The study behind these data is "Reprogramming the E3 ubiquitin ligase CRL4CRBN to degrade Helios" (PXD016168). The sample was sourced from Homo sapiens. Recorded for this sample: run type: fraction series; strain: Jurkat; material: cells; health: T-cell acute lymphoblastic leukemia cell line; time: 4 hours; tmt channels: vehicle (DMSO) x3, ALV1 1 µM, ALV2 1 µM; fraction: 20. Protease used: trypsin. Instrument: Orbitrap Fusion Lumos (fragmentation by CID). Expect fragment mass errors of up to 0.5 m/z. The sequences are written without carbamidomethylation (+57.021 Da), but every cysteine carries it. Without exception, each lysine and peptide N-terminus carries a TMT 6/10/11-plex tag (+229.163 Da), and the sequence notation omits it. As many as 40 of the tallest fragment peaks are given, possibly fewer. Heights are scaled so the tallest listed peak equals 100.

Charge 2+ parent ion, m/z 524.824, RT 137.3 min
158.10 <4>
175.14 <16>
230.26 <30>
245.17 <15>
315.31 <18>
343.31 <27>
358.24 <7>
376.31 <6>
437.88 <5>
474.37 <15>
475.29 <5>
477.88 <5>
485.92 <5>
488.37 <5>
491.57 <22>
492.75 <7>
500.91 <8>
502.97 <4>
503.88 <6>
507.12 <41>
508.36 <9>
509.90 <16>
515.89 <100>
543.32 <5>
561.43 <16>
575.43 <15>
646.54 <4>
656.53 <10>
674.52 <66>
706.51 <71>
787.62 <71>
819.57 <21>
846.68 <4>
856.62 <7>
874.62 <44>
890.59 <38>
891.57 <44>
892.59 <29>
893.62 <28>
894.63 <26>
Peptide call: IMSLLSR
Conf.: 99%
Runners-up: none found
Modifications: only the fixed ones; Formula: C43[13C]4H86N11[15N]O12S; Intensity explained: 60%; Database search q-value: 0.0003; From protein: DNA topoisomerase 2-binding protein 1 (TOPBP1, Q92547); Protein's organism: Homo sapiens; Measured neutral mass: 1047.633 Da; Stretches of unproven order: none
Peaks accounted for:
  175.14 y1
  488.37 y4
  575.43 y5
  706.51 y6
  343.31 b1
  474.37 b2
  561.43 b3
  674.52 b4
  787.62 b5
  874.62 b6
  158.10 y1-NH3
  245.17 y2-NH3
  358.24 y3-NH3
  543.32 b3-H2O
  656.53 b4-H2O
  856.62 b6-H2O
  315.31 a1
  646.54 a4
  846.68 a6
  515.89 p-H2O^2+
  475.29 b2 M+1